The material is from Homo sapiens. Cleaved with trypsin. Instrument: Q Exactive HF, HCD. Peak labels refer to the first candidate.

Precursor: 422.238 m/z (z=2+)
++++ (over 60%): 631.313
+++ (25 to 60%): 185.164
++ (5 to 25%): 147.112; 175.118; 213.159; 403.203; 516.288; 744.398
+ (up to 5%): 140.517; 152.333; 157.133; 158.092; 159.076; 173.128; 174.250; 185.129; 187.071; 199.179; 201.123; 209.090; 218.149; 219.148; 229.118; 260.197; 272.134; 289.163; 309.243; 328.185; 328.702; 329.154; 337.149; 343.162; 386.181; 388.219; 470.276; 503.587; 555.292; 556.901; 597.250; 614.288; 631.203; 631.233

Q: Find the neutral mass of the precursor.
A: It comes to 842.461 Da, via (m/z − 1.00728) × 2.

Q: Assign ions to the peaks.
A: 175.118 [y1], 289.163 [y2], 403.203 [y3], 516.288 [y4], 631.313 [y5], 744.398 [y6], 213.159 [b2], 328.185 [b3], 158.092 [y1-NH3], 272.134 [y2-NH3], 386.181 [y3-NH3], 614.288 [y5-NH3], 185.164 [a2], 201.123 [ID-CO internal], 229.118 [ID internal], 343.162 [DLN internal]

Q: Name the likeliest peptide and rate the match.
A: VIDLNNR (almost certain, 99%)

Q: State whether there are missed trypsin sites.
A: None.

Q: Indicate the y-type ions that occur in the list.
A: y1, y2, y3, y4, y5 and y6.